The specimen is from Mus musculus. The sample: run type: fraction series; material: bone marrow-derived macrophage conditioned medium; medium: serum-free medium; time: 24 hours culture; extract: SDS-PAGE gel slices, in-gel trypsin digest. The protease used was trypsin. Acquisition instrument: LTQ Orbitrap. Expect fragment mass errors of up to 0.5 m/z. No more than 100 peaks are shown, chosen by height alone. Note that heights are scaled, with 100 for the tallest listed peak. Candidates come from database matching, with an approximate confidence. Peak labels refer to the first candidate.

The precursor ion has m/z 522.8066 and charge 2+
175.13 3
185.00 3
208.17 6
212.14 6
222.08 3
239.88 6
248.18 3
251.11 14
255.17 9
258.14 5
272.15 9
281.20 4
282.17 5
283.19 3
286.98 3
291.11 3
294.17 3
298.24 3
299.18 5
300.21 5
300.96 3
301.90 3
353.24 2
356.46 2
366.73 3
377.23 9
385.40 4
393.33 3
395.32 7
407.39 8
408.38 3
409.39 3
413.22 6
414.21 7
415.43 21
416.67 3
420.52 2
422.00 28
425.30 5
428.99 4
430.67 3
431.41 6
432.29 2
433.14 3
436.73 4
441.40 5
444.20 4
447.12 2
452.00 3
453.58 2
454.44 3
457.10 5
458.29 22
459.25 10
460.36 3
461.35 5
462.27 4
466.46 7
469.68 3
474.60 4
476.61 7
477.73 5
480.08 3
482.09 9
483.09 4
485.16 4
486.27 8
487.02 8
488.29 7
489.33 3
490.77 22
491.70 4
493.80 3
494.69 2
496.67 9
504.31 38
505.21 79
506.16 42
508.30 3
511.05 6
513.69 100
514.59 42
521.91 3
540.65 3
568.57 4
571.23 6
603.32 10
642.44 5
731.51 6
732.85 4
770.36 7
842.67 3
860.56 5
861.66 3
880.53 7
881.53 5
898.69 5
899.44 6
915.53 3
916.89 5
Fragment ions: parent-H2O(2+) at 513.69, y7-H2O(2+) at 422.00, y5 at 603.32, b7 at 770.36, b8-H2O at 880.53, y6 at 731.51, b5 at 571.23, y7 at 860.56, b6 at 642.44, y7 iso1 at 861.66
Possible peptides:
  LAEKEAKQK: 98%
Modifications: none
Formula: C45H81N13O15
Calculated mass: 1043.5975 Da
Share of listed intensity explained: 22%
Bond coverage: 6 of 8
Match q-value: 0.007
Protein match: Lysine--tRNA ligase (Kars1, Q99MN1)
Position in protein: 32-40
Organism: Mus musculus
Order taken from the database: L1-A2, Q8-K9